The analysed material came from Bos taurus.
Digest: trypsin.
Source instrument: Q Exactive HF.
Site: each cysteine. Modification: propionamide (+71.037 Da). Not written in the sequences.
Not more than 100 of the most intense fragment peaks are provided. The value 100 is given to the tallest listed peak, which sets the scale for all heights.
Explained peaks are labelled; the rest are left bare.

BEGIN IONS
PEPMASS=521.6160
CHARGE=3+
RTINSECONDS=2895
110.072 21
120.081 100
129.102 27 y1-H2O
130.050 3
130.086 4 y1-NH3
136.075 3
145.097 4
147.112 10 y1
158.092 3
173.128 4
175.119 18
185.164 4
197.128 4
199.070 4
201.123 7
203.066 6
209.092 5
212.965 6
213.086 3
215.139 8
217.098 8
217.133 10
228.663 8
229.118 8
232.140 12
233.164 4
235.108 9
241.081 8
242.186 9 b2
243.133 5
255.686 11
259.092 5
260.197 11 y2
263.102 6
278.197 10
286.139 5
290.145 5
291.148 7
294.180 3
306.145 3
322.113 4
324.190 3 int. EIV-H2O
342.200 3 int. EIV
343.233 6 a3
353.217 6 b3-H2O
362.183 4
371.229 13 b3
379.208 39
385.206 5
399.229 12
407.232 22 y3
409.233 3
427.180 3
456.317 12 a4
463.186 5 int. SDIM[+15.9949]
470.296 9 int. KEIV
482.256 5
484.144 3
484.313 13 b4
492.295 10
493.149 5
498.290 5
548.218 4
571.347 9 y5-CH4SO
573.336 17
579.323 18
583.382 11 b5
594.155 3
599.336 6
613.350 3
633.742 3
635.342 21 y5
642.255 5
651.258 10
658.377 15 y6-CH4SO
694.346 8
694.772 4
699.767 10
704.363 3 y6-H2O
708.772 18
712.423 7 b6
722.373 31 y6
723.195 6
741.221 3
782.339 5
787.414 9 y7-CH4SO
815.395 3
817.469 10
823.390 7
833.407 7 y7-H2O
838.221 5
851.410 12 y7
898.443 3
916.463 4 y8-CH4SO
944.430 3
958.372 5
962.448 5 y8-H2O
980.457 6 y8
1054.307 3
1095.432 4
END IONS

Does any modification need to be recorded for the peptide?
Yes, the peptide has oxidation on M11.

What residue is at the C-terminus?
It is lysine (K).

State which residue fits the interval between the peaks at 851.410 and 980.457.
Subtraction gives 129.047, which matches the residue mass of glutamate (E) (129.043).

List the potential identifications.
#1 LKEIVEESDIM[+15.9949]LK: confident, 99%

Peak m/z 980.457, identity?
The peak at m/z 980.457 belongs to y8, i.e. the last 8 residues (EESDIMLK), charge 1+.

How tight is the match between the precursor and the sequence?
The error is -0.7 ppm relative to the theoretical m/z of 521.6164.

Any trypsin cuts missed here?
1; cleavage was missed after K2.